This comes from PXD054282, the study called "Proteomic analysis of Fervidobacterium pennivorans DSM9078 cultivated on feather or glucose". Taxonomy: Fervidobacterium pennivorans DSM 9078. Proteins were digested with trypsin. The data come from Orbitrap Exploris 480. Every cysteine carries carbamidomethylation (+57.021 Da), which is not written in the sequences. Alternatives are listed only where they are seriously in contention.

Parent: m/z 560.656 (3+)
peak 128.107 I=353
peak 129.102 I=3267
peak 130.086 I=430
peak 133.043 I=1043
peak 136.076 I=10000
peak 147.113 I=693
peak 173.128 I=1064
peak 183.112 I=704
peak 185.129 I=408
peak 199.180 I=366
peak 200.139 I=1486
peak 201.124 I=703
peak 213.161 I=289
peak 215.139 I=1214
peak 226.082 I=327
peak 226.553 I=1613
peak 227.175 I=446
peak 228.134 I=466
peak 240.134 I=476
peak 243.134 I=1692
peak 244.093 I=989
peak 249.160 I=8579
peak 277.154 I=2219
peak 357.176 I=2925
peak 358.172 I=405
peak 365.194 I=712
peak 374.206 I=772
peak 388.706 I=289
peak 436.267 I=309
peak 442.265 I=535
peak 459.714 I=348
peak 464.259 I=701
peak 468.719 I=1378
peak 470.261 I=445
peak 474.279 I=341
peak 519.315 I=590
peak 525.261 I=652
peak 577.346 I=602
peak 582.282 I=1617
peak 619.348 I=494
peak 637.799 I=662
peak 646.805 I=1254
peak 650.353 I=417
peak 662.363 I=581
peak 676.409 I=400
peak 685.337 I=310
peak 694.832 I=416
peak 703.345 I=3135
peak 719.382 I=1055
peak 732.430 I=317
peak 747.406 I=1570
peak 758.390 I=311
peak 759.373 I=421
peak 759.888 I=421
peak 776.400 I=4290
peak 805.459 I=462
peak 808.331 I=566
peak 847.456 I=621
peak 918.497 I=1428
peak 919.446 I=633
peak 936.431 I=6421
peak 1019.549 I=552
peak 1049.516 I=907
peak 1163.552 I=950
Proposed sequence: AGVHVLVEKPMALSTK (strong)
Mods: none
Theoretical neutral mass: 1678.9440 Da
Explained intensity: 16%
Bond coverage: 10 of 15
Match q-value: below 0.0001
Source protein: Dehydrogenase (Ferpe_2053, H9UF06)
Position in protein: 97-112
Organism: Fervidobacterium pennivorans
Observed mass: 1678.946 Da
Interpreted peaks:
peak 128.107 I=353 [?]
peak 129.102 I=3267 [y1-H2O]
peak 130.086 I=430 [y1-NH3]
peak 133.043 I=1043 [?]
peak 136.076 I=10000 [?]
peak 147.113 I=693 [y1]
peak 173.128 I=1064 [?]
peak 183.112 I=704 [?]
peak 185.129 I=408 [?]
peak 199.180 I=366 [?]
peak 200.139 I=1486 [a3]
peak 201.124 I=703 [?]
peak 213.161 I=289 [?]
peak 215.139 I=1214 [?]
peak 226.082 I=327 [?]
peak 226.553 I=1613 [?]
peak 227.175 I=446 [?]
peak 228.134 I=466 [b3]
peak 240.134 I=476 [?]
peak 243.134 I=1692 [?]
peak 244.093 I=989 [?]
peak 249.160 I=8579 [?]
peak 277.154 I=2219 [?]
peak 357.176 I=2925 [?]
peak 358.172 I=405 [?]
peak 365.194 I=712 [b4]
peak 374.206 I=772 [y7^2]
peak 388.706 I=289 [?]
peak 436.267 I=309 [a5]
peak 442.265 I=535 [?]
peak 459.714 I=348 [?]
peak 464.259 I=701 [b5]
peak 468.719 I=1378 [?]
peak 470.261 I=445 [?]
peak 474.279 I=341 [?]
peak 519.315 I=590 [y5]
peak 525.261 I=652 [?]
peak 577.346 I=602 [b6]
peak 582.282 I=1617 [?]
peak 619.348 I=494 [?]
peak 637.799 I=662 [?]
peak 646.805 I=1254 [?]
peak 650.353 I=417 [y6]
peak 662.363 I=581 [?]
peak 676.409 I=400 [b7]
peak 685.337 I=310 [?]
peak 694.832 I=416 [?]
peak 703.345 I=3135 [?]
peak 719.382 I=1055 [?]
peak 732.430 I=317 [?]
peak 747.406 I=1570 [y7]
peak 758.390 I=311 [?]
peak 759.373 I=421 [?]
peak 759.888 I=421 [?]
peak 776.400 I=4290 [?]
peak 805.459 I=462 [b8]
peak 808.331 I=566 [?]
peak 847.456 I=621 [?]
peak 918.497 I=1428 [?]
peak 919.446 I=633 [?]
peak 936.431 I=6421 [?]
peak 1019.549 I=552 [?]
peak 1049.516 I=907 [?]
peak 1163.552 I=950 [?]
Apparently also in the isolation window: YILENICGGTSNGRK [z=3] - b2 277.154, y4 474.279, y7 719.382, y8 776.400, y9 936.431, y10 1049.516, y11 1163.552